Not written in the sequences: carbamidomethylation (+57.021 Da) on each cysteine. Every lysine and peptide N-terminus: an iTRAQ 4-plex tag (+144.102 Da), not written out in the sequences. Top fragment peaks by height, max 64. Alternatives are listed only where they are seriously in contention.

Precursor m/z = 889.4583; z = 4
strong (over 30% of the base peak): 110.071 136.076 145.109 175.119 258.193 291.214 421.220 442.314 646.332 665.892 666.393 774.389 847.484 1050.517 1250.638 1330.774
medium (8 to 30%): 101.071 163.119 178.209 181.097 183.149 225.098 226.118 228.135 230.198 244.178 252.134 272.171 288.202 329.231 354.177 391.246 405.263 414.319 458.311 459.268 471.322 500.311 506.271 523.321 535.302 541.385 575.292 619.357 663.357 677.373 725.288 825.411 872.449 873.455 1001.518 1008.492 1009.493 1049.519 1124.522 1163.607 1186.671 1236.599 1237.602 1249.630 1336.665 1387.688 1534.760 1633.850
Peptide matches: {"FEPQQVQMPTAVHSQQEDPNKPYWILR": "fairly confident, 90%"}
Monoisotopic mass: 3553.8020 Da
Precursor mass error: +0.6 ppm
Source protein: Androglobin (Adgb, G3UZ78)
Residues: 1338-1364
Measured neutral mass: 3553.804 Da
Stretches of unproven order: F1-E2, P3-Q4, M8-P9, T10-D18, P19-K21, P22-I25
Annotation: 101.071 = imm. Q, 110.071 = imm. H, 136.076 = imm. Y, 145.109 = cleaved tag, 175.119 = y_1, 288.202 = y_2, 354.177 = PQQ internal, 421.220 = b_2, 506.271 = PTAVH internal, 646.332 = b_4, 665.892 = y_9(2+), 774.389 = b_5, 847.484 = y_6, 873.455 = b_6, 1001.518 = b_7, 1163.607 = y_18(2+), 1330.774 = y_9

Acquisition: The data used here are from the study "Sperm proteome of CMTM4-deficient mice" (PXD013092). The sample derives from Mus musculus. Experimental condition: material: sperm; itraq mix: Cmtm4 knockout and wild type. Protein digestion was performed with trypsin. Acquired on Q Exactive.